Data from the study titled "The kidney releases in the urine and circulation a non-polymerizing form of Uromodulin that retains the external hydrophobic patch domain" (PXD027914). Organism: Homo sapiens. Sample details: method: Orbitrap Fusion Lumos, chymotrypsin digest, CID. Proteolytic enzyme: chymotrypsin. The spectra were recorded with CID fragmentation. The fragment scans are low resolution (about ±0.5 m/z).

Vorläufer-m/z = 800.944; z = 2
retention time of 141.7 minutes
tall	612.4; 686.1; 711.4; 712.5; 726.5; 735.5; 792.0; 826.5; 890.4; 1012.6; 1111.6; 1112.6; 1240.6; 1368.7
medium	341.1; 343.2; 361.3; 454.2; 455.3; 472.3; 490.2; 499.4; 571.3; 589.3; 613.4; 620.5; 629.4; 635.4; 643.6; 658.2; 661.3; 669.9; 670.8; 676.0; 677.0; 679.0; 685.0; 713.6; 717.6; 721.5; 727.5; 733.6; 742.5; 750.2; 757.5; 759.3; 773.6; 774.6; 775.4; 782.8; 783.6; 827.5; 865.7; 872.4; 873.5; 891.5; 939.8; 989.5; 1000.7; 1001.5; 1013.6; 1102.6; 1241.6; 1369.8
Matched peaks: {"y3": 361.3, "y4": 490.2, "y5": 589.3, "y6": 775.4, "y7": 890.4, "y8": 989.5, "y9": 1102.6, "b5": 499.4, "b6": 612.4, "b7": 711.4, "b8": 826.5, "b9": 1012.6, "b10": 1111.6, "b11": 1240.6, "b12": 1368.7, "b12²⁺": 685.0, "b13²⁺": 735.5, "y3-H2O": 343.2, "y4-H2O": 472.3, "y5-H2O": 571.3, "y6-H2O": 757.5, "y7-H2O": 872.4, "prec-H2O²⁺": 792.0, "b6 iso1": 613.4, "b7 iso1": 712.5, "b8 iso1": 827.5, "y7 iso1": 891.5, "b9 iso1": 1013.6, "b10 iso1": 1112.6, "b11 iso1": 1241.6, "b12 iso1": 1369.8}
Rank 1: ARVTALVN[Deamidated]WVQ[Deamidated]QTL
Match confidence: good, 90%
Mods: deamidation on N8 and deamidation on Q11
Theoretical neutral mass: 1599.8621 Da
Matched intensity: 72%
Protein: Chymotrypsinogen A (P00766)
Species: Bos taurus